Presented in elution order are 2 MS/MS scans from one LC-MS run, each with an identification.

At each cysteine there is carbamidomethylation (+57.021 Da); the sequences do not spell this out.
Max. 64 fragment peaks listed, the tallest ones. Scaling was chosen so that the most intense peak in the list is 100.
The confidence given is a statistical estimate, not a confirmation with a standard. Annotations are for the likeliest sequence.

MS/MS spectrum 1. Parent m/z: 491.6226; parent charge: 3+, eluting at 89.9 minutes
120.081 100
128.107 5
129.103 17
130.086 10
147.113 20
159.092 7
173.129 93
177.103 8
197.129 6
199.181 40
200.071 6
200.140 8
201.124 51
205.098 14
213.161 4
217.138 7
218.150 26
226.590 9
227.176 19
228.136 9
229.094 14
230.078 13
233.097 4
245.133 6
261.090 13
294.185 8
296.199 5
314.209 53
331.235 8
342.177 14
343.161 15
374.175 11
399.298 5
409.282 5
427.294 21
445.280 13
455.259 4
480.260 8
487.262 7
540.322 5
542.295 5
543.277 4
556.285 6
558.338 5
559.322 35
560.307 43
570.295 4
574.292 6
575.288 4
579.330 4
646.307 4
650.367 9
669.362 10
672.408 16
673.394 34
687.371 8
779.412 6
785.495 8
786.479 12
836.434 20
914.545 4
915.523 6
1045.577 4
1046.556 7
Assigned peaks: 129.10 [y1-H2O+], 130.09 [y1-NH3+], 147.11 [y1+], 173.13 [a2+], 199.18 [int(LI-CO)], 200.14 [y2-H2O+], 201.12 [b2+], 213.16 [int(VL)], 217.14 [int(IM-CO)], 218.15 [y2+], 227.18 [int(LI)], 228.14 [int(NI)], 230.08 [int(N[Deamidated]N)], 233.10 [int(ME-CO)], 245.13 [int(IM)], 261.09 [int(ME)], 296.20 [b3-H2O+], 314.21 [b3+], 331.24 [y3+], 343.16 [int(IN[Deamidated]N)], 374.18 [int(IME)], 399.30 [a4+], 409.28 [b4-H2O+], 427.29 [b4+], 445.28 [y4+], 487.26 [int(LIME)], 540.32 [b5-H2O+], 543.28 [y5-NH3+], 558.34 [b5+], 560.31 [y5+], 669.36 [b6-H2O+], 673.39 [y6+], 687.37 [b6+], 786.48 [y7+], 915.52 [y8+], 1046.56 [y9+]
Sequence: TVLIMELIN[Deamidated]NIAK
Conf.: fairly high, 90%

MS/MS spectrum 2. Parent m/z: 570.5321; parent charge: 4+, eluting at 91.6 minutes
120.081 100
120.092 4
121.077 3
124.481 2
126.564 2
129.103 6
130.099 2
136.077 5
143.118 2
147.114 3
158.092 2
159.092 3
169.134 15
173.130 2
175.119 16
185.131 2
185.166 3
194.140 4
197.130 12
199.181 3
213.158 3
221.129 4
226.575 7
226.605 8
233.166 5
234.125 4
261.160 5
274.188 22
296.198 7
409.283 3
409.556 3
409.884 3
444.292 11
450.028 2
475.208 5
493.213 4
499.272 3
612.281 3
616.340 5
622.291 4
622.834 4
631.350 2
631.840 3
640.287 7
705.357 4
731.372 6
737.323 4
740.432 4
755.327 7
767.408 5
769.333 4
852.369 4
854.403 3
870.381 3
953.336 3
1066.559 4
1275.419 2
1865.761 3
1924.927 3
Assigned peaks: 120.08 [F immonium], 158.09 [y1-NH3+], 169.13 [int(PV-CO)], 175.12 [y1+], 185.17 [int(VL-CO)], 194.14 [y3++], 197.13 [int(PV)], 213.16 [int(VL)], 274.19 [y2+], 296.20 [int(PVV)], 409.28 [int(PVVL)], 444.29 [y4+], 475.21 [b4-H2O+], 493.21 [b4+], 622.29 [y6-H2O+], 622.83 [y12-H2O++], 631.84 [y12++], 640.29 [b5+], 737.32 [y7-H2O+], 755.33 [y7+], 769.33 [b6+], 852.37 [b7-H2O+], 854.40 [y8+], 870.38 [b7+], 1066.56 [y10+]
Sequence: M[Oxidation]PTFFETFPVVLVDGDGIVR + an aluminium ion in place of three protons (+23.958 Da) (site open)
Conf.: fairly high, 90%

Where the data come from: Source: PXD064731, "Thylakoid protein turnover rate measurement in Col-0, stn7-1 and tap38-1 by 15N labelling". Material from Arabidopsis thaliana was analysed. The study asks how state transitions affect thylakoid protein turnover in Arabidopsis. In vivo 15N labelling was used to measure turnover rates in wild type Col-0 and in stn7-1 and tap38-1 knockout mutants, which are locked in State I and State II respectively. Only two wild-type runs, at labelling time points T0 and T1, are present here. Sample details: strain: Col-0; genotype: wild type; treatment: 15N metabolic labelling. The protein sample was treated with trypsin for digestion. Mass spectrometer Orbitrap Exploris 240, fragmentation HCD.